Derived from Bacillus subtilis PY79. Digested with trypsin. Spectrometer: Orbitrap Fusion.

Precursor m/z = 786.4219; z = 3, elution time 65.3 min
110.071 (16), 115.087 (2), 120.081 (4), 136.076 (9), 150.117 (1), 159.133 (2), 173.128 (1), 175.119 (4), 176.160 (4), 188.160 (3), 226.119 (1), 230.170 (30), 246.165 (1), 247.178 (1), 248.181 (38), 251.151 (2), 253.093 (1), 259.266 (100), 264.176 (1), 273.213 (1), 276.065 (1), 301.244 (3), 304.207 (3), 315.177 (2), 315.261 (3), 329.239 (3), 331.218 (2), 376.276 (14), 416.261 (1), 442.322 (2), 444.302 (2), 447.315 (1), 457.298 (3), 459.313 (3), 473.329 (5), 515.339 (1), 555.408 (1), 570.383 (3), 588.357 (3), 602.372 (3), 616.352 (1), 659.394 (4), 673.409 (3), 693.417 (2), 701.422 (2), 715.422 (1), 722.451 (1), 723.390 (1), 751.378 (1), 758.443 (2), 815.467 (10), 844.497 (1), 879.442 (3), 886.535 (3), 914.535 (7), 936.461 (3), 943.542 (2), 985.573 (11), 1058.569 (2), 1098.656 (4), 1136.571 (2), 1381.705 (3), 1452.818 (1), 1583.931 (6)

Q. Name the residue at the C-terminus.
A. The residue is lysine (K).

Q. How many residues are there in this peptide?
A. Number of residues: 18.

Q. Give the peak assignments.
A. y1 376.28, y4 723.39, b1 329.24, b2 457.30, b3 570.38, b4 701.42, b5 758.44, b6 815.47, b7 914.54, b8 985.57, b9 1098.66, y2-CH4SO 459.31, y3-CH4SO 588.36, y4-CH4SO 659.39, y7-CH4SO 943.54, y8-CH4SO 1058.57, a1 301.24, a7 886.54, Imm-H 110.07, tag ion 230.17

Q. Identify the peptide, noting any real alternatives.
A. [TMT6plex]-VQLMGGVALHDGNIAEM[Oxidation]K[TMT6plex] 90%

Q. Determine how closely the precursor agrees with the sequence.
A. By calculation the m/z is 786.4289, which means an error of -8.9 ppm.

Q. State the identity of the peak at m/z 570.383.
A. That's b3 at m/z 570.383, in other words the first 3 residues (VQL), charge 1+.

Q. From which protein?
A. Protein translocase subunit SecA (secA, P28366), residues 84 to 101.

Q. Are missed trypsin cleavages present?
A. No missed sites.